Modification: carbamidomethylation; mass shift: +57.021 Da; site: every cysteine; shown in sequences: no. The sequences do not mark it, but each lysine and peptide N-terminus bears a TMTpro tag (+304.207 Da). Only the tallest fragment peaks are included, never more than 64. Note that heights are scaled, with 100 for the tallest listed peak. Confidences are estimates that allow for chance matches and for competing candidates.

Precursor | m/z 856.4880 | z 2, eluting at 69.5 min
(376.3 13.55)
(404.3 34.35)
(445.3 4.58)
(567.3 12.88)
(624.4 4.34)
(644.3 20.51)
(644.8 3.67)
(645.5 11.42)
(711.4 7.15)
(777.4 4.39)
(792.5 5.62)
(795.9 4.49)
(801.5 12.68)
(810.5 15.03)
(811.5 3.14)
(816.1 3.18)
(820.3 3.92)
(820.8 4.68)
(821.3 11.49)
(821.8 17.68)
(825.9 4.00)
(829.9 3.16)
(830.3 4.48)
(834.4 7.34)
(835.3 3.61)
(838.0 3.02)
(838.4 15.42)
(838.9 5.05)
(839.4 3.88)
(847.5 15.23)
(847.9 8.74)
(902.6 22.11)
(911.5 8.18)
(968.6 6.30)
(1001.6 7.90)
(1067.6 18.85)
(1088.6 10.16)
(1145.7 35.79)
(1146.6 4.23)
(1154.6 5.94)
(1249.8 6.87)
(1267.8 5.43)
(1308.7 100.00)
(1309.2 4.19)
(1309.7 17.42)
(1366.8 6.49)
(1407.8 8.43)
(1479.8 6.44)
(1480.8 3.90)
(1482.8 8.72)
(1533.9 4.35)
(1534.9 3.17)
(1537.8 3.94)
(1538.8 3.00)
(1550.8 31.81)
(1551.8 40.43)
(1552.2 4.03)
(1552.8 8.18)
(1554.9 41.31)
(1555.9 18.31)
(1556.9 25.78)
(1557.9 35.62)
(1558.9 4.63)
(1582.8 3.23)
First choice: VYGSVTGVSIVNGR, secure
Precursor mass error: +1.5 ppm | Explained intensity: 48% | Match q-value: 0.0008 | Species: Streptomyces formicae | Measured neutral mass: 1710.961 Da | Cleavage: one end was not made by the enzyme | Residues the ladder does not order: none
Assigned peaks: 376.3 is a1, 404.3 is b1, 445.3 is y4, 567.3 is b2, 624.4 is b3, 711.4 is b4, 792.5 is b5-H2O, 801.5 is y8, 810.5 is b5, 811.5 is b5 M+1, 847.5 is precursor-H2O++, 902.6 is y9, 911.5 is b6, 968.6 is b7, 1001.6 is y10, 1067.6 is b8, 1088.6 is y11, 1145.7 is y12, 1146.6 is y12 M+1, 1154.6 is b9, 1249.8 is b10-H2O, 1267.8 is b10, 1308.7 is y13, 1366.8 is b11, 1480.8 is b12, 1537.8 is b13, 1538.8 is b13 M+1

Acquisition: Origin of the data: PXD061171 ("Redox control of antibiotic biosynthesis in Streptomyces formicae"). Species of origin: Streptomyces formicae. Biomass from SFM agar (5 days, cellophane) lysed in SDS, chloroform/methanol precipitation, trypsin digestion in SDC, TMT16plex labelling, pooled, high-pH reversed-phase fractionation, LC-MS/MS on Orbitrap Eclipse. Sample conditions: material: whole-cell biomass; medium: SFM agar; time: 5 days growth. The protein sample was treated with trypsin for digestion. Acquisition: CID on Orbitrap Eclipse. Expect fragment mass errors of up to 0.5 m/z.